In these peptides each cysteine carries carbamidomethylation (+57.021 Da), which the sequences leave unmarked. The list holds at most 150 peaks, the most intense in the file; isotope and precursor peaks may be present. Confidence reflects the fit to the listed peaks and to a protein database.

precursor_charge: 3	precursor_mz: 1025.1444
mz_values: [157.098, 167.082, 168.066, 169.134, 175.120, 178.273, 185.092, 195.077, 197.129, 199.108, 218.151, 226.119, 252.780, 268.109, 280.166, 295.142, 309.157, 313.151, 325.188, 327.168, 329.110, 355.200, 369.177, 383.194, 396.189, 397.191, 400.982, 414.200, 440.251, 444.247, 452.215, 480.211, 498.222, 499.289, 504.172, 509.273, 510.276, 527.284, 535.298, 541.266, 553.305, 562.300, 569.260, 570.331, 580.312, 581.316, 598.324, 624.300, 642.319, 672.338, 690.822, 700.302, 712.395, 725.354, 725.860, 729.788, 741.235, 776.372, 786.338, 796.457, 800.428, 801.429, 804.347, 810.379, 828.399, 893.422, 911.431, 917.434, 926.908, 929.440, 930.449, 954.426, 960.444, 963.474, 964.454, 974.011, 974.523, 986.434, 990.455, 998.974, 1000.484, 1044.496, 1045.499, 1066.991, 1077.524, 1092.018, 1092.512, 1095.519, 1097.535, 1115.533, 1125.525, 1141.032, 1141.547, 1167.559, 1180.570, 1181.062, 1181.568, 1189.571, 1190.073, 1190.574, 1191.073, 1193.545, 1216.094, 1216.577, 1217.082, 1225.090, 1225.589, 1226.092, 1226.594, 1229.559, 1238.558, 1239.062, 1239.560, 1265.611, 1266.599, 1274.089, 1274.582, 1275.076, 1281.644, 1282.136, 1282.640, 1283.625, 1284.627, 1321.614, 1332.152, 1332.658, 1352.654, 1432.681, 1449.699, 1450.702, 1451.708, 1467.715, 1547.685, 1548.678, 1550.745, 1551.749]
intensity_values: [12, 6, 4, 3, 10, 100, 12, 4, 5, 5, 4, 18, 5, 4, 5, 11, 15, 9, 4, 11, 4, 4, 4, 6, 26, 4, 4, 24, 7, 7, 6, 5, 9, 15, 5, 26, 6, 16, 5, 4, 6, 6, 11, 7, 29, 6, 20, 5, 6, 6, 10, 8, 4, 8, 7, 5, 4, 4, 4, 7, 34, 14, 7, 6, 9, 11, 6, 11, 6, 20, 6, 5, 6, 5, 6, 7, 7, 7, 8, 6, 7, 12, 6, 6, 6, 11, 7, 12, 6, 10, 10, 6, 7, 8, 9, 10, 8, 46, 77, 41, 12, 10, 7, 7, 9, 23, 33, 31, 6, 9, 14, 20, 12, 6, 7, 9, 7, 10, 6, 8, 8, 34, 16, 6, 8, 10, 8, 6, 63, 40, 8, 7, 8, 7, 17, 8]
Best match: SPQTLAPVGEDAMKTPS[+79.9663]PAAEDAREPEAK - 98%
Calculated monoisotopic mass: 3072.4111 Da; Observed mass: 3072.411 Da
Matched peaks: a2 = 157.098 | b2-H2O = 167.082 | int PV-CO = 169.134 | b2 = 185.092 | int PV = 197.129 | int TP = 199.108 | y2 = 218.151 | int PQ = 226.119 | b3-H2O = 295.142 | int PQT-H2O = 309.157 | b3 = 313.151 | int APVG = 325.188 | int PQT = 327.168 | int PAAE = 369.177 | int PVGE = 383.194 | b4-H2O = 396.189 | b4-H2O isotope = 397.191 | b4 = 414.200 | int PQTL = 440.251 | y4 = 444.247 | int PVGED = 498.222 | a5 = 499.289 | b5-H2O = 509.273 | b5-H2O isotope = 510.276 | b5 = 527.284 | int PVGEDA = 569.260 | a6 = 570.331 | b6-H2O = 580.312 | b6-H2O isotope = 581.316 | b6 = 598.324 | y12++ = 642.319 | y14-H3PO4++ = 725.354 | y14-H3PO4++ isotope = 725.860 | y7 = 800.428 | y7 isotope = 801.429 | y17++ = 954.426 | b10-NH3 = 963.474 | y9 = 1044.496 | y9 isotope = 1045.499 | b11-H2O = 1077.524 | b11 = 1095.519 | y10-H2O = 1097.535 | y10 = 1115.533 | y22-H3PO4++ = 1141.032 | y22-H3PO4++ isotope = 1141.547 | y23-H3PO4++ = 1189.571 | y23-H3PO4++ isotope = 1190.073 | y23-H3PO4++ 2nd isotope = 1190.574 | y23-H3PO4++ 3rd isotope = 1191.073 | y24-H3PO4++ = 1225.090 | y24-H3PO4++ isotope = 1225.589 | y24-H3PO4++ 2nd isotope = 1226.092 | y24-H3PO4++ 3rd isotope = 1226.594 | y23-H2O++ = 1229.559 | y23++ = 1238.558 | y23++ isotope = 1239.062 | y23++ 2nd isotope = 1239.560 | y12-H2O = 1265.611 | y12-NH3 = 1266.599 | y24++ = 1274.089 | y24++ isotope = 1274.582 | y24++ 2nd isotope = 1275.076 | y25-H3PO4++ = 1281.644 | y25-H3PO4++ isotope = 1282.136 | y25-H3PO4++ 2nd isotope = 1282.640 | y12 = 1283.625 | y12 isotope = 1284.627 | y25-H2O++ = 1321.614 | y26-H3PO4++ = 1332.152 | y26-H3PO4++ isotope = 1332.658 | y13-H3PO4 = 1352.654 | y14-H3PO4 = 1449.699 | y14-H3PO4 isotope = 1450.702 | y14-H3PO4 2nd isotope = 1451.708 | y14 = 1547.685 | y14 isotope = 1548.678 | y15-H3PO4 = 1550.745 | y15-H3PO4 isotope = 1551.749

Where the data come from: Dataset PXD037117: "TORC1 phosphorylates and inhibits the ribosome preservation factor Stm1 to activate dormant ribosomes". Species in the dataset: Saccharomyces cerevisiae and Homo sapiens. Experimental condition: extract: phosphopeptides (Fe(III)-IMAC enrichment). These spectra were measured on Orbitrap Fusion Lumos.